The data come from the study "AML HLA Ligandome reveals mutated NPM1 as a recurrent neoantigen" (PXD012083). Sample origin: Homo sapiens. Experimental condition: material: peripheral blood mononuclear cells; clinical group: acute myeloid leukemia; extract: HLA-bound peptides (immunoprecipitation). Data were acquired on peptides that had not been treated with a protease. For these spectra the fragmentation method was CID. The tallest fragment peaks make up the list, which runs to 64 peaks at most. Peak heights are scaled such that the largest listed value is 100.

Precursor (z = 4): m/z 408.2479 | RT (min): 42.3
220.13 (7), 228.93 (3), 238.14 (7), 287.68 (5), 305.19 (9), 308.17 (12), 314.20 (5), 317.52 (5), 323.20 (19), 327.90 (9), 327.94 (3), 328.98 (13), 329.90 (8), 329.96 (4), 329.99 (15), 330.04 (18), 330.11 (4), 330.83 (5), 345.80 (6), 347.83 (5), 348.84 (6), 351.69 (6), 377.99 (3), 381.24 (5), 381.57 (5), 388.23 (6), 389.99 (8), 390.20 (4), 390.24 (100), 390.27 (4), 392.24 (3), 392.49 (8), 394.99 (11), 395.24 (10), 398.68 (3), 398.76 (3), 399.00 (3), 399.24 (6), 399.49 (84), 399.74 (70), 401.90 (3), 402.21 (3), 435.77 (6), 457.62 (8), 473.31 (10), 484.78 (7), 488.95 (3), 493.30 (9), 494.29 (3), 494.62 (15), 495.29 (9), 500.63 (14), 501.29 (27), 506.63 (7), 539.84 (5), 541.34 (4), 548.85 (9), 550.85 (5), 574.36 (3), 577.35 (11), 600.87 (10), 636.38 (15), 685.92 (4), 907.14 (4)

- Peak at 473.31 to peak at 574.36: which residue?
  Delta = 101.05; match: threonine (T) (residue mass 101.05).

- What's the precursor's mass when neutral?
  1628.962 Da, obtained as 4 × (m/z − 1.00728).

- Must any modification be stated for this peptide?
  The answer is no.

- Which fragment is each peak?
  287.68 y6++; 314.20 y7-H2O++; 323.20 y7++; 435.77 y9++; 457.62 y14+++; 473.31 y5; 484.78 b9-NH3++; 493.30 b9++; 501.29 y15+++; 541.34 y11-H2O++; 574.36 y6; 600.87 y12++; 636.38 y13++; 685.92 y14++

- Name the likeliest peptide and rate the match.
  KMVATTKPKATAKAAL
Estimated probability: 99%

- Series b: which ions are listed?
  b9.

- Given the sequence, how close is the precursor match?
  Against the calculated m/z of 408.2485, the error is -1.4 ppm.